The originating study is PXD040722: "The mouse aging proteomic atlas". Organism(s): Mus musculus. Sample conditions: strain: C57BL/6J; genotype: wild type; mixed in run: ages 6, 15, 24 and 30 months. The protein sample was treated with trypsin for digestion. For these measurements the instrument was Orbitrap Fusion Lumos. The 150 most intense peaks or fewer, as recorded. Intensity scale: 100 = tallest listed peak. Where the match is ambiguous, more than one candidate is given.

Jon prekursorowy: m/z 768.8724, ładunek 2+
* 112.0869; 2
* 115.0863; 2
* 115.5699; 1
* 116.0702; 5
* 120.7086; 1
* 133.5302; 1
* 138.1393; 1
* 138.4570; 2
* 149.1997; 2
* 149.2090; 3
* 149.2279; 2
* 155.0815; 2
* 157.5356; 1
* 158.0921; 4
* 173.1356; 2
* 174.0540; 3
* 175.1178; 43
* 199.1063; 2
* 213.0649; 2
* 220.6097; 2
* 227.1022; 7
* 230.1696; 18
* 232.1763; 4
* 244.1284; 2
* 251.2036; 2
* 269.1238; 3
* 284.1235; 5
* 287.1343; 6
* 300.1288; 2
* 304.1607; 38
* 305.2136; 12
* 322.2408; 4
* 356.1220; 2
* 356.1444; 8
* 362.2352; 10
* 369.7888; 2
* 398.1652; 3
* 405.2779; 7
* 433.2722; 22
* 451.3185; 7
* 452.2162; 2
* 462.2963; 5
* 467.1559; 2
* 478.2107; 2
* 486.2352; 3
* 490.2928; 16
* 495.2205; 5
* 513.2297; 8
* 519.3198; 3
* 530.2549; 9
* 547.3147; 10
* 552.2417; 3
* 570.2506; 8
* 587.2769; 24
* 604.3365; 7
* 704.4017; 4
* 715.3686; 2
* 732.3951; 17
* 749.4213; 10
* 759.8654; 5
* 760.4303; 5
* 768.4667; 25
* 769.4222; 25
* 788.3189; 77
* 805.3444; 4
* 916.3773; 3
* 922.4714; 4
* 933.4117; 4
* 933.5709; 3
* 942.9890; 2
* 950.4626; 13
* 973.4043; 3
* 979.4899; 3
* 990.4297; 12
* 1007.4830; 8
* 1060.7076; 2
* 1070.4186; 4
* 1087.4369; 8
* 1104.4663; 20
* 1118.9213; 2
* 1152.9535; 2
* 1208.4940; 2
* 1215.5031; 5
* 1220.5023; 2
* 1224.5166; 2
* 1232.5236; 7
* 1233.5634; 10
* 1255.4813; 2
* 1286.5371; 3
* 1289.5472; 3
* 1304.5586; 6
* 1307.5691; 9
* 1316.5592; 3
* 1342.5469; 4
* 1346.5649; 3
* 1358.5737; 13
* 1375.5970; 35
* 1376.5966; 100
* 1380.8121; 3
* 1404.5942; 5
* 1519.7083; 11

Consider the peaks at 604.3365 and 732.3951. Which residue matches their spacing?
They sit 128.0586 apart, and that matches glutamine (Q) (residue mass 128.0586).

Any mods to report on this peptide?
Yes, this peptide carries a TMTpro tag on the N-terminus and dioxidation on W5.

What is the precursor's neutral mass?
In daltons, 1535.730, from (m/z − 1.00728) × 2.

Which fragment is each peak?
175.1178 y1 +R
304.1607 y2 +E
530.2549 y4 +PE
587.2769 y5 +G
805.3444 y6 +W[Dioxidation]
933.4117 y7 +Q
990.4297 y8 +G
1104.4663 y9 +N
433.2722 b1 +[TMTpro]-Q
547.3147 b2 +N
604.3365 b3 +G
732.3951 b4 +Q
950.4626 b5 +W[Dioxidation]
1007.4830 b6 +G
158.0921 y1-17
287.1343 y2-17
513.2297 y4-17
570.2506 y5-17
788.3189 y6-17
916.3773 y7-17
973.4043 y8-17
1087.4369 y9-17
715.3686 b4-17
405.2779 a1
519.3198 a2
704.4017 a4
922.4714 a5
979.4899 a6
759.8654 parent-18(2+)
155.0815 GP internal
199.1063 PE-28 internal
227.1022 PE internal
284.1235 GPE internal
300.1288 NGQ internal
356.1444 PEE internal
112.0869 imm R-17
305.2136 cleaved tag

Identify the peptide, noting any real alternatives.
[TMTpro]-QNGQW[Dioxidation]GPEER (0.90)

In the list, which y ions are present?
y1, y2, y4, y5, y6, y7, y8 and y9.

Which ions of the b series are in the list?
b1, b2, b3, b4, b5 and b6.

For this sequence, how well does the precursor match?
Taking 768.8717 as the calculated m/z, the error equals +0.9 ppm.

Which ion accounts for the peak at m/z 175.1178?
m/z 175.1178 is due to y1, that is, the last residue (R), charge 1+.